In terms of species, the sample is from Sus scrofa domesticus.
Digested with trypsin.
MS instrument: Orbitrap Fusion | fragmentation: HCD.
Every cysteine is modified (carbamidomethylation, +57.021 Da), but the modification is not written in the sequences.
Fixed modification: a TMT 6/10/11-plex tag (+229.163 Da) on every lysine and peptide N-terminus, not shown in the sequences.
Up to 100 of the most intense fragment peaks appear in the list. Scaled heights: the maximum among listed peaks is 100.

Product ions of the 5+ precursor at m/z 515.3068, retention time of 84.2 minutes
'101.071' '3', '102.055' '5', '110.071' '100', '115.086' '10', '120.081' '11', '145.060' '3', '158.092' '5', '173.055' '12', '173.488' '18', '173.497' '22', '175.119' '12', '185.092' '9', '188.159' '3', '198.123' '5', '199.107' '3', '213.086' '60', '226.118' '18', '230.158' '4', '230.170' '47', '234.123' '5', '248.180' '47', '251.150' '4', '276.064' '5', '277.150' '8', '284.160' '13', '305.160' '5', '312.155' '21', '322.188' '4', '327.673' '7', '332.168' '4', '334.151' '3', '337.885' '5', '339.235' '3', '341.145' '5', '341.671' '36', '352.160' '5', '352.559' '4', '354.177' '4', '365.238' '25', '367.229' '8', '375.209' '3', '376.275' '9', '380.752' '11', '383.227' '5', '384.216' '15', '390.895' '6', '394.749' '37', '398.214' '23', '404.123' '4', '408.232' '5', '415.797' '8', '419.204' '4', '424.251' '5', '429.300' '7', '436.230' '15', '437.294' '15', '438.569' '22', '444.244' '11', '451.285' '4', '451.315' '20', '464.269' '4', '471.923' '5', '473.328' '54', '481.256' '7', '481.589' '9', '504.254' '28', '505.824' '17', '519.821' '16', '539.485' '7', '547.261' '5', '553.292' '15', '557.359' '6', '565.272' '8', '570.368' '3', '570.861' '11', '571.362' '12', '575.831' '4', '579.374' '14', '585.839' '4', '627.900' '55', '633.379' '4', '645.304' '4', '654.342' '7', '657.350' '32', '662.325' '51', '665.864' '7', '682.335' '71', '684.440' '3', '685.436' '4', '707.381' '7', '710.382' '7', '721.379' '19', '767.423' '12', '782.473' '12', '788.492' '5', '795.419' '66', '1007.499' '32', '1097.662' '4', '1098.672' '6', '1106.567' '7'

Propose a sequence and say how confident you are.
HGEEIPDVVLPQQAKPK
Probability correct: 0.99

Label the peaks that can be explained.
* 101.071 = imm(Q)
* 102.055 = imm(E)
* 110.071 = imm(H)
* 230.170 = whole tag
* 277.150 = b(3)^2
* 312.155 = PDV internal
* 339.235 = a(1)
* 341.671 = b(4)^2
* 354.177 = PQQ internal
* 367.229 = b(1)
* 376.275 = y(1)
* 398.214 = b(5)^2
* 415.797 = y(3)^2
* 424.251 = b(2)
* 451.315 = y(4)^2
* 473.328 = y(2)
* 504.254 = b(7)^2
* 553.292 = b(3)
* 557.359 = QAK internal
* 570.861 = y(6)-17^2
* 571.362 = y(6)-17^2 iso1
* 579.374 = y(6)^2
* 627.900 = y(7)^2
* 654.342 = a(4)
* 682.335 = b(4)
* 684.440 = y(8)^2
* 767.423 = a(5)
* 782.473 = PQQAK internal
* 795.419 = b(5)
* 1007.499 = b(7)
* 1106.567 = b(8)

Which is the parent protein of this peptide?
Myomesin 2 (MYOM2, A0A8D1E6J6), residues 1460 to 1476; it is shared, with other genes numbering 1.

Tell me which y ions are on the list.
y1, y2, y3, y4, y6, y7 and y8.